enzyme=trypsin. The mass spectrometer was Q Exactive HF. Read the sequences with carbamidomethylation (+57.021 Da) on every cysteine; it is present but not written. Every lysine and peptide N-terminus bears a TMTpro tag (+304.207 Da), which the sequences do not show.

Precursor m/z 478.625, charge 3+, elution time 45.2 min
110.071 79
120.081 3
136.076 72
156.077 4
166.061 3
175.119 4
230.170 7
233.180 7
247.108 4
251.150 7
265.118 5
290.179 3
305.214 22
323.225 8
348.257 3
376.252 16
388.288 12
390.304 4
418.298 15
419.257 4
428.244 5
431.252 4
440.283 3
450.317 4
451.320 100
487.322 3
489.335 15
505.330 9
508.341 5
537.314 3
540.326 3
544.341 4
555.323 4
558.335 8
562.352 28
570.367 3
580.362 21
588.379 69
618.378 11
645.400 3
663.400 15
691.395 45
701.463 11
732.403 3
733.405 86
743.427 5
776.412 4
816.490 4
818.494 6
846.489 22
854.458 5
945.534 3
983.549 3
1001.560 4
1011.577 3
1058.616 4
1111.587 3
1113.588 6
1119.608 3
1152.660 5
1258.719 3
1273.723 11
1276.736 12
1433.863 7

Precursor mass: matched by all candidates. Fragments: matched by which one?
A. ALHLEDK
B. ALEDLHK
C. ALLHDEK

B fits best. Matched b and y fragment ions: 6 for A, 12 for B and 7 for C.

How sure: almost certain
Assigned peaks:
- immonium H, 110.071
- LH internal, 251.150
- whole tag, 305.214
- a1, 348.257
- b1, 376.252
- y1, 451.320
- b2, 489.335
- y2-H2O, 570.367
- y2, 588.379
- b3, 618.378
- y3, 701.463
- b4, 733.405
- y4, 816.490
- a5, 818.494
- b5, 846.489
- y5, 945.534
- b6, 983.549
- y6, 1058.616
- prec, 1433.863